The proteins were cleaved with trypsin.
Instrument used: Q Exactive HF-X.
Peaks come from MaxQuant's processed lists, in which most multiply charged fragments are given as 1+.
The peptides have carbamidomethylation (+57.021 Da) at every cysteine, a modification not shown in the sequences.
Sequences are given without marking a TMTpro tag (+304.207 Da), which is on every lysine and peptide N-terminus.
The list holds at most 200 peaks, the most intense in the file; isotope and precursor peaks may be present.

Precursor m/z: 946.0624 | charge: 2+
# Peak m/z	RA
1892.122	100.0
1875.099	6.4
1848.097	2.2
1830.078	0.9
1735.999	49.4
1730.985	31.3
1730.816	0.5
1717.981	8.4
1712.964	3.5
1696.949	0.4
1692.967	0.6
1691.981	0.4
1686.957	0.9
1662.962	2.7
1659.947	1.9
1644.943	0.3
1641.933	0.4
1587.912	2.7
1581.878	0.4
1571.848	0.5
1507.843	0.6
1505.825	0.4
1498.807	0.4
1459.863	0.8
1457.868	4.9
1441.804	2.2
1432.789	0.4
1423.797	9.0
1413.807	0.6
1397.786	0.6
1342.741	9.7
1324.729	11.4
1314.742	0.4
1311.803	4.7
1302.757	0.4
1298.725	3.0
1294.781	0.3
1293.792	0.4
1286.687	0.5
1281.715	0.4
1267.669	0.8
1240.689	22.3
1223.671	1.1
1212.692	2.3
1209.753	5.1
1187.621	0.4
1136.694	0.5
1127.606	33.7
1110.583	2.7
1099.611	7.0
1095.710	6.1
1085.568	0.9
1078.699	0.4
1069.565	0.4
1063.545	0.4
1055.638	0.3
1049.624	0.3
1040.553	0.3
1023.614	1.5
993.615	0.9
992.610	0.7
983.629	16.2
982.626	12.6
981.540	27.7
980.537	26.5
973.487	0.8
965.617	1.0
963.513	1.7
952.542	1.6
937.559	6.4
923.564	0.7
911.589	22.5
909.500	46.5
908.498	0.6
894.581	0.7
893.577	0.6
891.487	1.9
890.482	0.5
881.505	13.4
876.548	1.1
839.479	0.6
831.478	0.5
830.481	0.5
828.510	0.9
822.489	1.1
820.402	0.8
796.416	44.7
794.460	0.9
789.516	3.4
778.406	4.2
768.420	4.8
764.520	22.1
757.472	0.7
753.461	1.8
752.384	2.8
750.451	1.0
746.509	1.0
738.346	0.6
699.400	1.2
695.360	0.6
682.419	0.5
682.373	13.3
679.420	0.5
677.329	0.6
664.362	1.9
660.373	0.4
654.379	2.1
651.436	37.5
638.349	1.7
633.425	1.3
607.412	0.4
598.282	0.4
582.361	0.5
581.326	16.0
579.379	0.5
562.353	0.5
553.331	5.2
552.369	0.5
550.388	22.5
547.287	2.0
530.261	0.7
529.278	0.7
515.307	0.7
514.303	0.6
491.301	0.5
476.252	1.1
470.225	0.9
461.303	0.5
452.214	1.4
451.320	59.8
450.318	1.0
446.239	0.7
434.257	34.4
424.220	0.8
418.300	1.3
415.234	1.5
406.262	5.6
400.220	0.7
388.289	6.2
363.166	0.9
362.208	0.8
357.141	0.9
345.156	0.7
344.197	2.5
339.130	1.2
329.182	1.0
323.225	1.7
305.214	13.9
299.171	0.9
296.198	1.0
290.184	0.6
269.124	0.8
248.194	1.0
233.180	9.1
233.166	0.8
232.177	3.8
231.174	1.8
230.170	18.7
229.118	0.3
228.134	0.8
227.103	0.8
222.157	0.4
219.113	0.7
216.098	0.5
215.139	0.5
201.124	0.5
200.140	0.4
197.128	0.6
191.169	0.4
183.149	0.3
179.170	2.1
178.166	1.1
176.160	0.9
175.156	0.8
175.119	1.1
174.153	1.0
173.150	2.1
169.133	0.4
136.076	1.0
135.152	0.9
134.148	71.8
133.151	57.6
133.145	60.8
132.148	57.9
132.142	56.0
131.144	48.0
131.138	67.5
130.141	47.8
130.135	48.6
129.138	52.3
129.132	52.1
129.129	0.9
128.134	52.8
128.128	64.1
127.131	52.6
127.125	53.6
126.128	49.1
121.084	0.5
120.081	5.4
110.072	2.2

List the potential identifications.
EFTNIAFLTVK
Certainty: confident
Other contenders: none

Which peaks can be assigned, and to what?
134.148 -> reporter ion | 131.138 -> reporter ion | 128.128 -> reporter ion | 133.145 -> reporter ion | 451.320 -> y1 | 132.148 -> reporter ion | 133.151 -> reporter ion | 132.142 -> reporter ion | 127.125 -> reporter ion | 128.134 -> reporter ion | 127.131 -> reporter ion | 129.138 -> reporter ion | 129.132 -> reporter ion | 126.128 -> reporter ion | 130.135 -> reporter ion | 131.144 -> reporter ion | 130.141 -> reporter ion | 909.500 -> b5 | 796.416 -> b4 | 651.436 -> y3 | 434.257 -> b1 | 1127.606 -> b7 | 981.540 -> b6 13C | 980.537 -> b6 | 911.589 -> y5 | 550.388 -> y2 | 1240.689 -> b8 | 764.520 -> y4 | 581.326 -> b2 | 305.214 -> intact tag | 881.505 -> a5 | 682.373 -> b3 | 982.626 -> y6 | 1099.611 -> a7 | 937.559 -> prec-17^2+ | 1095.710 -> y7 | 406.262 -> a1 | 120.081 -> imm(F) | 553.331 -> a2 | 1209.753 -> y8 | 1457.868 -> y10 | 768.420 -> a4 | 778.406 -> b4-18 | 1110.583 -> b7-17 | 344.197 -> internal FLT-18 | 1212.692 -> a8 | 654.379 -> a3 | 891.487 -> b5-18 | 664.362 -> b3-18 | 963.513 -> b6-17 | 952.542 -> a6 | 633.425 -> y3-18 | 476.252 -> internal FTNI | 1223.671 -> b8-17 | 746.509 -> y4-18 | 329.182 -> internal TNI | 299.171 -> internal NIA | 129.129 -> reporter ion | 363.166 -> internal FTN | 135.152 -> reporter ion | 362.208 -> internal FLT | 228.134 -> internal NI | 446.239 -> internal NIAF | 400.220 -> internal TNIA | 345.156 -> internal FTN-18 | 894.581 -> y5-18 13C | 219.113 -> internal AF | 893.577 -> y5-18 | 197.128 -> internal LT-18 | 215.139 -> internal LT | 121.084 -> imm(F) 13C | 201.124 -> internal TV | 216.098 -> internal TN | 200.140 -> internal NI-28

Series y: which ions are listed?
y1, y2, y3, y4, y5, y6, y7, y8 and y10.

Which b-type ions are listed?
b1, b2, b3, b4, b5, b6, b7 and b8.